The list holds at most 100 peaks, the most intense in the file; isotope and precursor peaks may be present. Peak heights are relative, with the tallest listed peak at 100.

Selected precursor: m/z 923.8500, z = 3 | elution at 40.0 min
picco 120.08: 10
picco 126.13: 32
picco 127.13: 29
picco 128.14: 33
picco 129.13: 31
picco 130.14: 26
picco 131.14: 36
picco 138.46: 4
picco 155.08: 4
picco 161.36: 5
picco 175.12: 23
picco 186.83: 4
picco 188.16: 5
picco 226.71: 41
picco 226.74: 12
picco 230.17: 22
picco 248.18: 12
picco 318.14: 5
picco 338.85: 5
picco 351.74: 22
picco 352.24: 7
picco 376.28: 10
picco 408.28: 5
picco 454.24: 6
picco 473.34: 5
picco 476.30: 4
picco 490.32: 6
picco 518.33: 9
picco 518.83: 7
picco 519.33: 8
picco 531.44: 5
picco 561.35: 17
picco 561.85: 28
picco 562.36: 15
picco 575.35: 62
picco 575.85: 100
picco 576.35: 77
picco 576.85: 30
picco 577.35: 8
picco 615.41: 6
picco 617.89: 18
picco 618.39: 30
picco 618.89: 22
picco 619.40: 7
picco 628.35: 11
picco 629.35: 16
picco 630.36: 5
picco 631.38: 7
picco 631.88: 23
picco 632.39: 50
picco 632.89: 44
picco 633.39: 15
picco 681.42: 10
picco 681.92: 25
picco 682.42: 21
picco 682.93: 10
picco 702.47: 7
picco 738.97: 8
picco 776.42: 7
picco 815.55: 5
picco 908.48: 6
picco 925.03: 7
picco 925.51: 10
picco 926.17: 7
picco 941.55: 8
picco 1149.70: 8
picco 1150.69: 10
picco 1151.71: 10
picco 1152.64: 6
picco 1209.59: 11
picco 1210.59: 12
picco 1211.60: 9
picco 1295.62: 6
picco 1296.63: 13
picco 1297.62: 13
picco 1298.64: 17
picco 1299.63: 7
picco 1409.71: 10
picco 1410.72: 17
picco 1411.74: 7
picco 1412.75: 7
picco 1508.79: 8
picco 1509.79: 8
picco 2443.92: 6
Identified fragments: 175.12 is y1; 628.35 is y6; 1295.62 is y13; 702.47 is b2; 351.74 is b2(2+); 815.55 is b3; 408.28 is b3(2+); 518.33 is b5(2+); 1149.70 is b6; 575.35 is b6(2+); 631.88 is b7(2+); 681.42 is b8(2+); 454.24 is internal PGIAD; 120.08 is F immonium; 230.17 is cleaved tag; 126.13 is reporter ion; 127.13 is reporter ion; 128.14 is reporter ion; 129.13 is reporter ion; 130.14 is reporter ion; 131.14 is reporter ion; 352.24 is b2(2+) M+1; 518.83 is b5(2+) M+1; 519.33 is b5(2+) M+2; 1150.69 is b6 M+1; 1151.71 is b6 M+2
Best candidate: (+229.16)-K(+229.16)DLYGNIVLSGGSTMFPGIADR, probability 0.90
Calculated mass: 2768.4937 Da
Error: +12.4 ppm
Bond coverage: 9 of 21
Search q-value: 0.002
Protein match: Actin-7 (ACT7, P53492)
Position in protein: 293-314
Protein's organism: Arabidopsis thaliana

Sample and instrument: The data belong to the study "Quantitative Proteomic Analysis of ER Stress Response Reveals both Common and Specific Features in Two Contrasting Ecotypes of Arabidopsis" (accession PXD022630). The biological material was derived from Arabidopsis thaliana. Sample conditions: material: whole seedlings. Proteolysis: trypsin. The peptide ions were fragmented by HCD; the mass spectrometer was Q Exactive.